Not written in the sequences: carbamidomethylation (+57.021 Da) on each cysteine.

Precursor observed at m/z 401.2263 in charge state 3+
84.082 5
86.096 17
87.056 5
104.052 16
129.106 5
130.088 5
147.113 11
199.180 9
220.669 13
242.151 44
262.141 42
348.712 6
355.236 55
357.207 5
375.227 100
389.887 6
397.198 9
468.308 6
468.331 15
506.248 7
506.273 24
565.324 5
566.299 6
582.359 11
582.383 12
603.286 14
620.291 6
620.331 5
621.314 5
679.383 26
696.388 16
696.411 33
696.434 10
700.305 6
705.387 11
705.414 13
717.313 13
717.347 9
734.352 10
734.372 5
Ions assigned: 147.11 is y(1) +K | 262.14 is y(2) +D | 375.23 is y(3) +L | 506.27 is y(4) +M | 734.35 is y(6) +NN | 242.15 is b(2) +IQ | 355.24 is b(3) +L | 582.36 is b(5) +IN | 696.41 is b(6) +N | 130.09 is y(1)-NH3 | 603.29 is y(5)-NH3 | 679.38 is b(6)-NH3 | 84.08 is imm K-NH3 | 86.10 is imm L/I | 87.06 is imm N | 104.05 is imm M
Sequence: IQLINNMLDK (confidence 0.99)
Formula: C52H92N14O16S
Theoretical neutral mass: 1200.6536 Da
Precursor mass error: +2.8 ppm
Bonds covered: 8 of 9
From protein: Phosphoglycerate kinase 1 (PGK1, P00558)
Location: 221-230
Neutral mass: 1200.657 Da

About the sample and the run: The specimen is from Homo sapiens. Protease for the digest: trypsin. MS instrument: TripleTOF 5600.